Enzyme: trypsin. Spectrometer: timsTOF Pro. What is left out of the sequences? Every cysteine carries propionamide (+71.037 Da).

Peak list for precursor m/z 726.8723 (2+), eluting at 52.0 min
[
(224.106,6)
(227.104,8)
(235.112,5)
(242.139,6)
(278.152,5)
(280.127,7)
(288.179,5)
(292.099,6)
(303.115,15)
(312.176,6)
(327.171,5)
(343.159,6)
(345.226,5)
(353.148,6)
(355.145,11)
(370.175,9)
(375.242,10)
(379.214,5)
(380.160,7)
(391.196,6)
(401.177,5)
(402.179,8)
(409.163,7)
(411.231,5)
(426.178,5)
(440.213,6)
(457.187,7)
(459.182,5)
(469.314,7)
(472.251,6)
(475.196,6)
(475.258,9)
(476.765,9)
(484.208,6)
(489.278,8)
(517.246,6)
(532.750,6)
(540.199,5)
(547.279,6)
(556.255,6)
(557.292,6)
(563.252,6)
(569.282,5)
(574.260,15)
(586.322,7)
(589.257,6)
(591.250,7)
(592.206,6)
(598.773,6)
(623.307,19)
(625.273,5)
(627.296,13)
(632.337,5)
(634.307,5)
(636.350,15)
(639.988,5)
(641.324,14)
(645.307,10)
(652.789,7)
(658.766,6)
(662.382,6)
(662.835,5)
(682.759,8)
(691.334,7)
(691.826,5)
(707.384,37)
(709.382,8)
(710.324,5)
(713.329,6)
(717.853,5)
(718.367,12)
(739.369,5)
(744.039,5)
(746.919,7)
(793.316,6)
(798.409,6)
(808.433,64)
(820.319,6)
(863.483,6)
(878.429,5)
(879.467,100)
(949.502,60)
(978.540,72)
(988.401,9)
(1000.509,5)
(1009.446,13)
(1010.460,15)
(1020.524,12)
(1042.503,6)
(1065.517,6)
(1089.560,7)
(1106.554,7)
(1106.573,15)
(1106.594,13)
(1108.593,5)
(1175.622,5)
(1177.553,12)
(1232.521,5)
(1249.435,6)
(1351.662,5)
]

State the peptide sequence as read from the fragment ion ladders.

For precursor m/z 726.8723 and charge 2+: neutral mass 1451.730 Da.

From the C-terminus, the y series, with water plus one proton (19.018) as its origin:
y? 375.242: +356.224 = a gap, left open
y? 489.278: +114.036 = N
y? 636.350: +147.072 = F
y? 707.384: +71.034 = A
y? 808.433: +101.049 = T
y? 879.467: +71.034 = A
y? 978.540: +99.073 = V
y? 1106.594: +128.054 = Q
y? 1351.662: +245.068 = a gap that may be A + C(+71.04), or M + N (this step gives no order)
The whole peptide (MH+) lies 101.08 above the last y ion, matching T

b series, N-terminal end first, starting from the mass of a proton (1.007):
b? 475.196: +474.189 = a gap, left open
b? 574.260: +99.064 = V
b? 645.307: +71.047 = A

The steps fix T[245.068 Da]QVATAFN[356.224 Da], where a mass stands for residues that they leave open.

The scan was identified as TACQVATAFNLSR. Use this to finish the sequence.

245.068 Da is AC[+71.0371], whose residues add up to 245.083.
356.224 Da is LSR, whose residues add up to 356.217.
The peptide's calculated mass is 1451.719 Da.

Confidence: confident, 99%
Peak labels: y3 = 375.242; y4 = 489.278; y5 = 636.350; y6 = 707.384; y7 = 808.433; y8 = 879.467; y9 = 978.540; y10 = 1106.594; y12 = 1351.662; b4 = 475.196; b5 = 574.260; b6 = 645.307; y4-NH3 = 472.251; y10-NH3 = 1089.560; b4-H2O = 457.187; b5-H2O = 556.255; b6-H2O = 627.296; prec-H2O²⁺ = 717.853; int(ATAF) = 391.196; int(CQV) = 402.179